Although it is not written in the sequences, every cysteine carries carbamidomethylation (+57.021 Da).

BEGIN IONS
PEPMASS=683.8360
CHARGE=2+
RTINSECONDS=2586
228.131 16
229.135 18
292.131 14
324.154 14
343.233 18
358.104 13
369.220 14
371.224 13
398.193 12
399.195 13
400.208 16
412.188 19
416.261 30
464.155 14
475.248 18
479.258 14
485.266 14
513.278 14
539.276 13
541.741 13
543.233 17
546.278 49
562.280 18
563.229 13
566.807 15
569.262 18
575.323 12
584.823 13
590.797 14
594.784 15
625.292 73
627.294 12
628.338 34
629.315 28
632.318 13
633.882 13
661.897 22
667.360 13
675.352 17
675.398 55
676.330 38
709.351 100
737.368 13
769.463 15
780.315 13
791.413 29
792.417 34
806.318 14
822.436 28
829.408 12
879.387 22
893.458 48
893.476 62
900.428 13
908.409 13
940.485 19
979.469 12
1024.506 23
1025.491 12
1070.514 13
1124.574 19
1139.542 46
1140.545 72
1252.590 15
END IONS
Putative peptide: VQN(deam)MALYADVGGK
Certainty: 98%
Modifications: deamidation on N3
Error: -1.8 ppm
Bonds covered: 7 of 12
Source protein: Translocon-associated protein subunit delta (SSR4, P51571)
Observed mass: 1365.657 Da
Assignments:
y7: 709.351
y12-H2O++: 625.292
y9: 893.476
y6: 546.278
y11: 1139.542
y8: 822.436
y10: 1024.506
y5: 475.248
b2: 228.131

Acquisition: The biological source of the sample is Homo sapiens. Recorded for this sample: material: esophagogastric junction tissue. Digest: trypsin. Data acquired on autoflex.